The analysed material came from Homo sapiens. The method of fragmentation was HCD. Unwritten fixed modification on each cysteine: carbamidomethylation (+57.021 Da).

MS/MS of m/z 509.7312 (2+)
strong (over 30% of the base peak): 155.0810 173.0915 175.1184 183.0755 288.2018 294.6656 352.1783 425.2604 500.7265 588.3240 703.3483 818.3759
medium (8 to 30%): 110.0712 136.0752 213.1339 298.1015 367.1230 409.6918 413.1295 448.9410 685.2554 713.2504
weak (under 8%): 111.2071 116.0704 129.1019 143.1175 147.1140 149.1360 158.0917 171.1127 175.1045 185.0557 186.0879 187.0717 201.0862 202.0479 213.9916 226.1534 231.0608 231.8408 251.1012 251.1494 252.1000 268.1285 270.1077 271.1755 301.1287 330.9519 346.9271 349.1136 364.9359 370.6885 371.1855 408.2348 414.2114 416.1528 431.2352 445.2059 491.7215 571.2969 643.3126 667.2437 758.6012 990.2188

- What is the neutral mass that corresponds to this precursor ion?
  In daltons, 1017.448, from (m/z − 1.00728) × 2.

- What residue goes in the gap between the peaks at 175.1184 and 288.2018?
  The spacing of 113.0834 matches leucine or isoleucine (L/I), whose residue mass is 113.0841.

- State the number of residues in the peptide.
  Length: 8 residues.

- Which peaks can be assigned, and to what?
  [(175.1184, "y(1) +R"), (288.2018, "y(2) +L"), (425.2604, "y(3) +H"), (588.3240, "y(4) +Y"), (294.6656, "y(4)++"), (703.3483, "y(5) +D"), (352.1783, "y(5)++"), (818.3759, "y(6) +D"), (409.6918, "y(6)++"), (445.2059, "y(7)++ +A"), (201.0862, "b(2) +EA"), (158.0917, "y(1)-NH3"), (271.1755, "y(2)-NH3"), (408.2348, "y(3)-NH3"), (571.2969, "y(4)-NH3"), (183.0755, "b(2)-H2O"), (298.1015, "b(3)-H2O"), (413.1295, "b(4)-H2O"), (713.2504, "b(6)-H2O"), (173.0915, "a(2)"), (500.7265, "prec-H2O++"), (187.0717, "int. AD"), (231.0608, "int. DD"), (251.1494, "int. HL"), (301.1287, "int. YH"), (414.2114, "int. YHL"), (416.1528, "int. DYH"), (110.0712, "imm. H"), (136.0752, "imm. Y")]

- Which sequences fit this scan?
  EADDYHLR
Confidence: 99%

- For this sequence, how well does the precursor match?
  We calculate m/z 509.7331, so the error is -3.7 ppm.